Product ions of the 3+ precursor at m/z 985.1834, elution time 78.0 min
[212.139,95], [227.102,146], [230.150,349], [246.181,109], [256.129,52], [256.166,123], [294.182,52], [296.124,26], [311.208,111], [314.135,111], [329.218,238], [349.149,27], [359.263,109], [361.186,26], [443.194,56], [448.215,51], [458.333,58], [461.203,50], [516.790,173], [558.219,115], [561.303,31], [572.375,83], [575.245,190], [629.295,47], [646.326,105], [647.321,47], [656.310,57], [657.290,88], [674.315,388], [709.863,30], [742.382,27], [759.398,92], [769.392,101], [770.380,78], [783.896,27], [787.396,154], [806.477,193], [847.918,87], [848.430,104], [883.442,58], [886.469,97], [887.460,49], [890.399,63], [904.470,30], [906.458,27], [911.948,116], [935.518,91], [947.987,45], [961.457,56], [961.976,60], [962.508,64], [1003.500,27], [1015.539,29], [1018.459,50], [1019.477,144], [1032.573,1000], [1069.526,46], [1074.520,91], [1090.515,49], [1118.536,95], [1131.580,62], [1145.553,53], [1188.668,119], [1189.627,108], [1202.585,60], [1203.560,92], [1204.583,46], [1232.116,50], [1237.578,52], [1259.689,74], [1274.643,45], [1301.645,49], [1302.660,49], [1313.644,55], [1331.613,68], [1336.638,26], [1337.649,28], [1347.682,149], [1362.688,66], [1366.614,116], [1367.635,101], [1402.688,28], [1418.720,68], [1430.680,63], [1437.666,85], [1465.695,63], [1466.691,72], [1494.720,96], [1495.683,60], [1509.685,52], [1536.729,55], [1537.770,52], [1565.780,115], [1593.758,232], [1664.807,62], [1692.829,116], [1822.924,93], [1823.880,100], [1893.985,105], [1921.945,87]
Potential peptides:
- TKVYEAIVRGDDAFEAGVPESFNVLVK - confident
Modifications: none | Molecular formula: C134H209N33O42 | Calculated monoisotopic mass: 2952.5233 Da | Observed mass: 2952.528 Da
Assigned peaks:
y2	246.181
y3	359.263
y4	458.333
y5	572.375
y7	806.477
y8	935.518
y9	1032.573
y9++	516.790
y11	1188.668
y12	1259.689
y21++	1131.580
y25++	1362.688
b2	230.150
b3	329.218
b12	1347.682
b13	1418.720
b13++	709.863
b14	1565.780
b15++	847.918
b16++	883.442
b17	1822.924
b17++	911.948
b18	1921.945
b20++	1074.520
y9-NH3	1015.539
y14-H2O++	759.398
b2-H2O	212.139
b3-H2O	311.208
internal PE	227.102
internal PES-H2O	296.124
internal PES	314.135
internal SFN	349.149
internal FNV	361.186
internal SFNV	448.215
internal PESF	461.203
internal PESFN	575.245
internal PESFNV	674.315

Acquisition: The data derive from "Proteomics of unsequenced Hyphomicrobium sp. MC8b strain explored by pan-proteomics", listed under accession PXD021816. The sample is from Hyphomicrobium sp. MC8b. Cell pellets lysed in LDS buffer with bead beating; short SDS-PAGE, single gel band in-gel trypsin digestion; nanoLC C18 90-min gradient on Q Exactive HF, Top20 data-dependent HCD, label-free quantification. Recorded for this sample: strain: MC8b; material: cells; medium: mineral minimal medium; time: exponential phase; genome: PRJEB40967. The proteins were cleaved with trypsin. The spectra were recorded on Q Exactive HF.